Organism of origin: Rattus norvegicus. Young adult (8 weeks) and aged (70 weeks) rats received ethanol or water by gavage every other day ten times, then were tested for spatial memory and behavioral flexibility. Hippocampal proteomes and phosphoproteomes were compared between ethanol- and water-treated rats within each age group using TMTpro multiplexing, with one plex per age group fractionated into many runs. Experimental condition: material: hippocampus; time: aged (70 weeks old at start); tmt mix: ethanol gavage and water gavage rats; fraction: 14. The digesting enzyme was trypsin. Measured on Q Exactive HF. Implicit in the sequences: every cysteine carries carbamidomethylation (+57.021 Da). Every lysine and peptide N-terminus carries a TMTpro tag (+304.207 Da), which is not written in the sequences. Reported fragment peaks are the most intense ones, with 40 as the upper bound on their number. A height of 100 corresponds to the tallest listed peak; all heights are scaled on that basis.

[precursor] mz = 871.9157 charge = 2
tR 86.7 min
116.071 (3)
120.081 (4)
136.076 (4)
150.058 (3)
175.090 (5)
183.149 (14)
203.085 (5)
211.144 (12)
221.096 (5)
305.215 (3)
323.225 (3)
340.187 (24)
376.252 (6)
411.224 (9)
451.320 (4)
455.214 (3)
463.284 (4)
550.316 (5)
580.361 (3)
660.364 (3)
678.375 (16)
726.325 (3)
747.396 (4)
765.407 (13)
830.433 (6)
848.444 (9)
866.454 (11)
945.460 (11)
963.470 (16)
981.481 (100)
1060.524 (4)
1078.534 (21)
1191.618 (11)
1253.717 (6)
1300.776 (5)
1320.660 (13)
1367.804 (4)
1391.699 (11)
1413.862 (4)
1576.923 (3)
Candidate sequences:
1) ASSQSTDPLEAMAM	99%
Modified residues: only the fixed ones
Chemical formula: C65[13C]7H120N16[15N]2O27S2
Precursor error: -1.1 ppm
Intensity explained: 83%
Bond coverage: 13 of 13
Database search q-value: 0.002
Neutral mass: 1741.817 Da
Peptide ends: one end was not made by the enzyme
Labelled peaks: 150.06 (y1) | 221.10 (y2) | 376.25 (b1) | 463.28 (b2) | 550.32 (b3) | 678.38 (b4) | 765.41 (b5) | 866.45 (b6) | 981.48 (b7) | 1078.53 (b8) | 1191.62 (b9) | 1320.66 (b10) | 1391.70 (b11) | 203.09 (y2-H2O) | 660.36 (b4-H2O) | 747.40 (b5-H2O) | 848.44 (b6-H2O) | 963.47 (b7-H2O) | 1060.52 (b8-H2O) | 183.15 (int PL-CO) | 211.14 (int PL) | 340.19 (int PLE) | 411.22 (int PLEA) | 455.21 (int DPLE) | 305.22 (whole tag)